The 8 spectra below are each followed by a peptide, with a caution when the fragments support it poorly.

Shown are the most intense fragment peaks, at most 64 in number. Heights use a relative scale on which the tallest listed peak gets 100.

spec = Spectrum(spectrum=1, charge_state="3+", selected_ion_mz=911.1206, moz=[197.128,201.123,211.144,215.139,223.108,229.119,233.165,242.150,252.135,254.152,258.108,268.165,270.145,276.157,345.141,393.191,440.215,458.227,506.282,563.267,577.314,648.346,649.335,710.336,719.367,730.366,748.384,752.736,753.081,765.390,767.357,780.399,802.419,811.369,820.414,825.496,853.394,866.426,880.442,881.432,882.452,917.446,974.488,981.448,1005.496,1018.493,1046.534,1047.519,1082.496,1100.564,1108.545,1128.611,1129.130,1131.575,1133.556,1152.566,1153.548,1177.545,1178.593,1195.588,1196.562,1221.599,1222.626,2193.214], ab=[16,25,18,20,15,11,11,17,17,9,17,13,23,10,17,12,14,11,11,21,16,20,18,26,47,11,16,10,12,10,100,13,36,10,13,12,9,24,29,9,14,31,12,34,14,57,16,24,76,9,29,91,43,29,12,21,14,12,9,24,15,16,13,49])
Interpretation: LTAYEAVAEGFPATLITDSMAALAM(ox)R via the M+2 peak
Certainty: strong, 90%
Residues whose order the peaks leave open: L1-T2, A3-V7, A8-G10, P12-L15, S19-M20, A24-R26
Ions assigned: y(10) at 1082.496, y(9) at 981.448, y(8) at 866.426, y(11) at 1195.588, internal PAT at 270.145, b(11) at 1152.566, y(6) at 648.346, b(2) at 215.139, internal PAT-H2O at 252.135, internal AEG at 258.108, internal AVA at 242.150, b(2)-H2O at 197.128, b(7) at 748.384, y(5) at 577.314, y(17)-H2O 2+ at 882.452, b(10) at 1005.496, y(15)-H2O 2+ at 780.399, b(3)-H2O at 268.165, y(3) at 393.191, b(7)-H2O at 730.366, y(4) at 506.282

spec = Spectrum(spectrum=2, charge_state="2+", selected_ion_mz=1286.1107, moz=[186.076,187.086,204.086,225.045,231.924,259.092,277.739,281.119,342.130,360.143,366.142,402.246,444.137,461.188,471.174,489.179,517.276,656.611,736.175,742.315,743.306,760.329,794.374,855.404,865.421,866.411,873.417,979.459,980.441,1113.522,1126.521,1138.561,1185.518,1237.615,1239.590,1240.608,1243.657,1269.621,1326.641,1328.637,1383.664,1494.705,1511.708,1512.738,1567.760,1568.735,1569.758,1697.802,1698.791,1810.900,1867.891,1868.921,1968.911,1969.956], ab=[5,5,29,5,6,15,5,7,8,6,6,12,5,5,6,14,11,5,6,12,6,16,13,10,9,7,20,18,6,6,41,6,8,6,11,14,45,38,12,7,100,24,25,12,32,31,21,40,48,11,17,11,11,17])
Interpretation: ETEEITGLWQGSLFNANYDVQR via the M+1 peak
Certainty: very strong, 99%
Residues whose order the peaks leave open: E1-E3, I5-T6, N17-Y18, V20-R22
Ions assigned: y(12) at 1383.664, y(14) 13C at 1698.791, y(9) at 1126.521, y(14) at 1697.802, y(13) at 1511.708, y(13)-NH3 at 1494.705, b(8) at 873.417, y(8) at 979.459, y(16) at 1867.891, b(7) at 760.329, internal EE at 259.092, b(4) at 489.179, y(6) at 794.374, y(3) at 402.246, y(11) at 1326.641, b(7)-H2O at 742.315, y(4) at 517.276, y(10) at 1239.590, y(15) at 1810.900, b(8)-H2O at 855.404, y(7) at 865.421, b(3)-H2O at 342.130, b(3) at 360.143, b(4)-H2O at 471.174, a(4) at 461.188

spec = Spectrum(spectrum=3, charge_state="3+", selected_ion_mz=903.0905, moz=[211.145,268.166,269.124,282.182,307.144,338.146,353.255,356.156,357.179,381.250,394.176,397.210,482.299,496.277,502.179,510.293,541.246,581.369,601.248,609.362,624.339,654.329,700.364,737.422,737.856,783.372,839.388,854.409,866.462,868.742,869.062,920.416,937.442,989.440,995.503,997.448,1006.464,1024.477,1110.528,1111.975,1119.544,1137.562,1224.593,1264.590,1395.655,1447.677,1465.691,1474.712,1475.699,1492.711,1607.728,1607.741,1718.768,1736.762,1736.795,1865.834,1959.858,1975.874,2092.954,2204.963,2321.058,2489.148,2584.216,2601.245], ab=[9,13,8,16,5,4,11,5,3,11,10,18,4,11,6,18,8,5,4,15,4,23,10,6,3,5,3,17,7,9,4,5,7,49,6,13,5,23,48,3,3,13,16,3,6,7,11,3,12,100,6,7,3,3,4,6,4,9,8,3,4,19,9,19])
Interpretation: unidentified

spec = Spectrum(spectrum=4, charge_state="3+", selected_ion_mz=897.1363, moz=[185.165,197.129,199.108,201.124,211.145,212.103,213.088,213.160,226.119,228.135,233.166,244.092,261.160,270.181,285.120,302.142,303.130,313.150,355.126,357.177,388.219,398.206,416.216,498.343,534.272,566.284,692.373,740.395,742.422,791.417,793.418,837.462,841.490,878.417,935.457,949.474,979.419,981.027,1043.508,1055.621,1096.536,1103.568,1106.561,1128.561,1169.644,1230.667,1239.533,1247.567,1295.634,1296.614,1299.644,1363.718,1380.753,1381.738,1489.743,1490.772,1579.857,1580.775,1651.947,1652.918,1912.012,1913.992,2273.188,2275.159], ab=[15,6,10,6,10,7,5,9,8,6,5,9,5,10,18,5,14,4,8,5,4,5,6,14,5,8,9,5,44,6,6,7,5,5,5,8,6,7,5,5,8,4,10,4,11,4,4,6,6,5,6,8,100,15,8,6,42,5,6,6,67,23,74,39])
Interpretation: GSSALPSQASLSIGSDLFEVPSGPTRK via the M+1 peak
Certainty: strong, 90%
Residues whose order the peaks leave open: G1-A4, P6-Q8, A9-I13, G14-D16, L17-E19, P21-K27
Ions assigned: y(22) at 2273.188, y(7) at 742.422, b(4)-H2O at 285.120, b(4) at 303.130, y(14) at 1489.743, y(19) 2+ at 981.027, y(15)-NH3 2+ at 793.418, b(5) at 416.216, y(8) at 841.490, b(5)-H2O at 398.206, internal PSQ at 313.150, y(11) at 1230.667, y(22)-NH3 2+ at 1128.561, a(5) at 388.219

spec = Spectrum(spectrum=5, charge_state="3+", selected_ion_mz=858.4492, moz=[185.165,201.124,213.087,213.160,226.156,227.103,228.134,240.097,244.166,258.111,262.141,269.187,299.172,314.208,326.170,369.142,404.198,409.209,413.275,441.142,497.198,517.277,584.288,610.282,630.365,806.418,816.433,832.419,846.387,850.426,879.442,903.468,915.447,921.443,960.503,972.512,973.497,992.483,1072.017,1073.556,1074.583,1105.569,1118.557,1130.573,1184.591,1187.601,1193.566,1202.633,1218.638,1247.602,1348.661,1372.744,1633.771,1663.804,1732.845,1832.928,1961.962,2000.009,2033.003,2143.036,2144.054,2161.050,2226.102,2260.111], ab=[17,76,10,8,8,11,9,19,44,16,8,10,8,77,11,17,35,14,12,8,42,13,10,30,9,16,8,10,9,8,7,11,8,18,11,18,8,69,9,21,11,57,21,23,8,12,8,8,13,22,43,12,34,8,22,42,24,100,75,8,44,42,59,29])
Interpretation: SLLVQAEGIEK(cam)TETNSWLLC(cam)PK
Certainty: weak, 55%
Close rivals: SLLVQAEGIE(cam)KTETNSWLLC(cam)PK (very weak, 10%); SLLVQAE(cam)GIEKTETNSWLLC(cam)PK (very weak, 5%); another sequence or form (very weak, 30%)
The fragments leave the site open.
Ions assigned for the leading candidate: b(3) at 314.208, b(2) at 201.124, y(17) at 2033.003, y(2) at 244.166, y(18)-NH3 at 2144.054, y(11) at 1348.661, y(18) at 2161.050, y(15) at 1832.928, y(3) at 404.198, y(19) at 2260.111, y(16) at 1961.962, y(19) 2+ at 1130.573, y(10) at 1247.602, y(9) at 1118.557, internal AEG-H2O at 240.097, internal LV-CO at 185.165, internal AEG at 258.111, y(4) at 517.277, b(4) at 413.275, y(7) at 903.468, y(18)-H2O 2+ at 1072.017, internal VQ at 228.134, y(5) at 630.365, y(2)-H2O at 226.156, y(18)-H2O at 2143.036, internal VQA at 299.172, internal LV at 213.160, y(6) at 816.433, b(16) 2+ at 879.442

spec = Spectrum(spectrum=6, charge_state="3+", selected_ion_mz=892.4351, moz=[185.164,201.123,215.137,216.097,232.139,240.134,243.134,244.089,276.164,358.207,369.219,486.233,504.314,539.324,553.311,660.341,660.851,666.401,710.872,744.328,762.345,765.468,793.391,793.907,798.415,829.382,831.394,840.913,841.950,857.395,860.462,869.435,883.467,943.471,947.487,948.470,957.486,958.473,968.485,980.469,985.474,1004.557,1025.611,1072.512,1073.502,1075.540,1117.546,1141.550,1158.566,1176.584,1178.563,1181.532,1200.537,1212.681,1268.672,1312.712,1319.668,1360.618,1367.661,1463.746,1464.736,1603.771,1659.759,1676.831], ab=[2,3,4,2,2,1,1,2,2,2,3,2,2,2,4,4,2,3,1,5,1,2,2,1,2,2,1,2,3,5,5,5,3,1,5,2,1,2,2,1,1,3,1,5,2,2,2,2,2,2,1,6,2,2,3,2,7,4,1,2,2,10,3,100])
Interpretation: EITTHFQSTLSDIQSQIEEHSSR via the M+2 peak
Certainty: strong, 90%
Residues whose order the peaks leave open: E1-I2, T3-L10, S11-D12, H20-R23
Ions assigned: y(9) at 1072.512, y(7) at 857.395, y(6) at 744.328, b(12) at 1360.618, a(2) at 215.137, b(10)-NH3 at 1141.550, y(10) at 1200.537, y(4) at 486.233, b(10) at 1158.566, b(2) at 243.134, y(8) at 985.474

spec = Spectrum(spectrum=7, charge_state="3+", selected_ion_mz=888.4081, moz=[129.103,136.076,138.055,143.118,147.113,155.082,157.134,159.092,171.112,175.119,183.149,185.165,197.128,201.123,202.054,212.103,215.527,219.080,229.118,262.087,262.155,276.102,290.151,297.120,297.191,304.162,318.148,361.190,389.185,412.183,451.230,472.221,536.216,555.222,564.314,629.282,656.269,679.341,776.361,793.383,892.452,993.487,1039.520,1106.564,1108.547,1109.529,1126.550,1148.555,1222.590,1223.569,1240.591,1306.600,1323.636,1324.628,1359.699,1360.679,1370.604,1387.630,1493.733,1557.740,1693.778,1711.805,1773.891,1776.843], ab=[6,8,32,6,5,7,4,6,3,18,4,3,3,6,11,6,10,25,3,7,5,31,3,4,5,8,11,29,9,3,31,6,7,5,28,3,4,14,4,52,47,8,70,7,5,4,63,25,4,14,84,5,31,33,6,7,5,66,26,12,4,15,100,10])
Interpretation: not identified

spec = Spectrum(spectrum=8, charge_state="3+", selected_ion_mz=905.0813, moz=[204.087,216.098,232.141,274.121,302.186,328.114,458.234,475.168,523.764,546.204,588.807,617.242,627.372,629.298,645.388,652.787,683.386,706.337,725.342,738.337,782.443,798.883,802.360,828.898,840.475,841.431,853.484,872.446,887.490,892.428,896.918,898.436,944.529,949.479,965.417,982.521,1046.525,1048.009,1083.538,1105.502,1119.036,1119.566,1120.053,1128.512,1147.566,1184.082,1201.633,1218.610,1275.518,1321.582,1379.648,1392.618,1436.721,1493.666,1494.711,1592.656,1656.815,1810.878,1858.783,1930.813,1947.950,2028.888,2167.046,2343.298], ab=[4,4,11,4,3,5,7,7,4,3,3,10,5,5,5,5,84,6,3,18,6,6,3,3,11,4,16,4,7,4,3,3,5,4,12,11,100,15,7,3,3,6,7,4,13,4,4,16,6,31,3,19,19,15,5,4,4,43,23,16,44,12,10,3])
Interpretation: DTEEAAFHTLC(cam)PYGHEAVPKPEGR via the M+2 peak
Certainty: strong, 90%
Residues whose order the peaks leave open: D1-E4, T9-L10, P12-Y13, P19-K20, P21-E22, G23-R24
Ions assigned: y(6) at 683.386, y(17) at 1947.950, y(16) at 1810.878, b(16) at 1858.783, y(13) at 1436.721, y(8) at 853.484, y(18) 2+ at 1048.009, b(18) at 2028.888, b(17) 2+ at 965.417, y(2) at 232.141, y(9) at 982.521, b(6) at 617.242, y(4) at 458.234, y(19) 2+ at 1083.538, b(4) at 475.168, b(11) at 1275.518, y(14) 2+ at 798.883, y(7) at 782.443, b(3)-H2O at 328.114, internal LC(cam) at 274.121, b(14) at 1592.656, y(11) 2+ at 588.807, y(20) 2+ at 1119.036, p-H2O 3+ at 898.436, b(5) at 546.204

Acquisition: Biological source: Danio rerio. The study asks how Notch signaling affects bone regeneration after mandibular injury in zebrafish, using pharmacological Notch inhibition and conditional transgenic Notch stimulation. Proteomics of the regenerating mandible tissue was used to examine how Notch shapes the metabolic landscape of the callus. Homogenized mandible tissue protein (200 µg) digested by FASP with LysC and trypsin, C18 desalted; nanoUPLC 180 min reversed-phase gradient on Q Exactive HF, positive ESI, Top15 data-dependent HCD. Cleaved with trypsin. The instrument in this experiment was Q Exactive HF. Processing: isotope clusters collapsed and converted to charge 1; other peaks left as measured.